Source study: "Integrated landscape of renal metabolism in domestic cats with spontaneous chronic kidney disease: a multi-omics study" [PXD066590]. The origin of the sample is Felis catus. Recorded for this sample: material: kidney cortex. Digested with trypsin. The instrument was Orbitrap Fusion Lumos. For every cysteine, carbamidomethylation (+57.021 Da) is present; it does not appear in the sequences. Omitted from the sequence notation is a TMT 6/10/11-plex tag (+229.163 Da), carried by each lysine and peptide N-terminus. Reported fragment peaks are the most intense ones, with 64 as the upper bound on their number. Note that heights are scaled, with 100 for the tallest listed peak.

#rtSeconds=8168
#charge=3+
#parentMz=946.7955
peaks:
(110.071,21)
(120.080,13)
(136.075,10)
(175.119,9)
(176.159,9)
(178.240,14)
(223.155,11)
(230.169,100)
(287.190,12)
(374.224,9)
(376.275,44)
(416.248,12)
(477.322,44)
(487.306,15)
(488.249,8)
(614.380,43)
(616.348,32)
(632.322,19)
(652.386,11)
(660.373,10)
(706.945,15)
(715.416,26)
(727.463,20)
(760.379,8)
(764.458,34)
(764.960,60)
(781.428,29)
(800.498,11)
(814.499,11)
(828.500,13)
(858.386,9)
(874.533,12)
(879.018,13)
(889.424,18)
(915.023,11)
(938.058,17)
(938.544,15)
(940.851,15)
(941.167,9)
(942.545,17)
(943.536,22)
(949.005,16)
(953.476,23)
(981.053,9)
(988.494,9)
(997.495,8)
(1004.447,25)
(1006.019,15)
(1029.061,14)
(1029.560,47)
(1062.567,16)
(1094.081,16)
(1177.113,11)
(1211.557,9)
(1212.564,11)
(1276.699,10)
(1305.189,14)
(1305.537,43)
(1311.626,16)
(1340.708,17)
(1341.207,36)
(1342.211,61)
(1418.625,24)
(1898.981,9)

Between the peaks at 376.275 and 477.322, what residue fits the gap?
The separation is 101.047, consistent with threonine (T) at residue mass 101.048.

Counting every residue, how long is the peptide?
It has 20 residues.

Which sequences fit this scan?
WTDQEDGEDLVDTCAFLHTK (prob. 0.99)

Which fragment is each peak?
110.071,immonium H
120.080,immonium F
230.169,whole tag
376.275,y1
416.248,b1
477.322,y2
614.380,y3
632.322,b3
727.463,y4
760.379,b4
874.533,y5
889.424,b5
1004.447,b6
1305.537,b9
1418.625,b10

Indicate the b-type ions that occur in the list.
b1, b3, b4, b5, b6, b9 and b10.

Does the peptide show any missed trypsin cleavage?
Zero missed sites.

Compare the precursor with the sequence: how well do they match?
A theoretical m/z of 946.7934 puts the error at +2.2 ppm.

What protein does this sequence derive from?
C-type lectin domain-containing protein (LY75, A0ABI7YZR9), residues 751 to 770.